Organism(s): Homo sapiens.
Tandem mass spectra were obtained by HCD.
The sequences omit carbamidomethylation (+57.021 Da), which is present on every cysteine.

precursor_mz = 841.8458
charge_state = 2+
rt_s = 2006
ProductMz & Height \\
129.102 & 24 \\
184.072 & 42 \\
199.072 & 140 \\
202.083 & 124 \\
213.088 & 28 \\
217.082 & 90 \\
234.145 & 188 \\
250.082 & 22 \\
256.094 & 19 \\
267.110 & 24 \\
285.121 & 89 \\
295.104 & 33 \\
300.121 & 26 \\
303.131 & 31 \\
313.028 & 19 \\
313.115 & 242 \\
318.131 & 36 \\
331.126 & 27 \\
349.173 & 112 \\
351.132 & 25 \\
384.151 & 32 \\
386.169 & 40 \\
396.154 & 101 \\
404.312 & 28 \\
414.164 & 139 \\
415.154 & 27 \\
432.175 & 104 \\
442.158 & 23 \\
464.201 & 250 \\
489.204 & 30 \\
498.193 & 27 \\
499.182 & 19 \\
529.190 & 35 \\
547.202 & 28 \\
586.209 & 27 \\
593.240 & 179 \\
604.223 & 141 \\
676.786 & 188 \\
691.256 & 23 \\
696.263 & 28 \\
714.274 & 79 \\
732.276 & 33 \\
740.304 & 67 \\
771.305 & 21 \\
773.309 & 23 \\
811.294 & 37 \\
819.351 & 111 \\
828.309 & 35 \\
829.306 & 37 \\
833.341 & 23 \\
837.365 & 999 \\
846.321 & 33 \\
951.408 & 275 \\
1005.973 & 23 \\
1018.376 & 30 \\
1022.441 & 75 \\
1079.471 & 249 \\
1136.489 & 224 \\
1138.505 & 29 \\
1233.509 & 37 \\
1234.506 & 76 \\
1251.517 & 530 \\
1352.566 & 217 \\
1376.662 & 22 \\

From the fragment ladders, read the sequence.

Neutral precursor mass: 1681.677 Da, from m/z 841.8458 at charge 2+.

The y ladder begins at 19.018 (water plus a proton) and is read from the C-terminus:
y2 234.145: +215.127 = tentatively K + S, order unknown
y3 349.173: +115.028 = D
y4 464.201: +115.028 = D
y5 593.240: +129.039 = E
y6 740.304: +147.064 = F
y7 837.365: +97.061 = P
y8 951.408: +114.043 = N
y9 1022.441: +71.033 = A
y10 1079.471: +57.030 = G
y11 1136.489: +57.018 = G
y12 1251.517: +115.028 = possibly D
y13 1352.566: +101.049 = T
Subtracting the last y ion from MH+: 330.12 = residues not identified by this step

Start at 1.007 (a proton) and follow the b series from the N-terminus:
b(n) 202.083: +201.076 = tentatively N + S, order unknown
b(n) 331.126: +129.043 = E
b(n) 432.175: +101.049 = T
b(n) 547.202: +115.027 = possibly D
b(n) 604.223: +57.021 = G
b(n) 732.276: +128.053 = tentatively Q, or A + G, order unknown
b(n) 846.321: +114.045 = N

Combined: [201.076 Da]ET[115.027 Da]GGANPFEDD[215.127 Da]. These steps give only the mass of each gap.

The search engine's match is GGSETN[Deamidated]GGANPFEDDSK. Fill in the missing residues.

Gap 201.076 -> GGS (201.075)
Gap 115.027 -> N[Deamidated] (115.027)
Gap 215.127 -> SK (215.127)
The whole peptide comes to 1681.670 Da, against 1681.677 measured.

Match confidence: secure, 99%
Identified fragments:
  129.102 y1-H2O
  184.072 b3-H2O
  199.072 internal SE-H2O
  202.083 b3
  217.082 internal SE
  234.145 y2
  300.121 internal SET-H2O
  303.131 a4
  313.115 b4-H2O
  318.131 internal SET
  331.126 b4
  349.173 y3
  414.164 b5-H2O
  432.175 b5
  464.201 y4
  529.190 b6-H2O
  547.202 b6
  586.209 b7-H2O
  593.240 y5
  604.223 b7
  676.786 y13 2+
  691.256 internal PFEDDS
  714.274 b9-H2O
  732.276 b9
  740.304 y6
  819.351 y7-H2O
  828.309 b10-H2O
  829.306 b10-NH3
  837.365 y7
  846.321 b10
  951.408 y8
  1022.441 y9
  1079.471 y10
  1136.489 y11
  1233.509 y12-H2O
  1251.517 y12
  1352.566 y13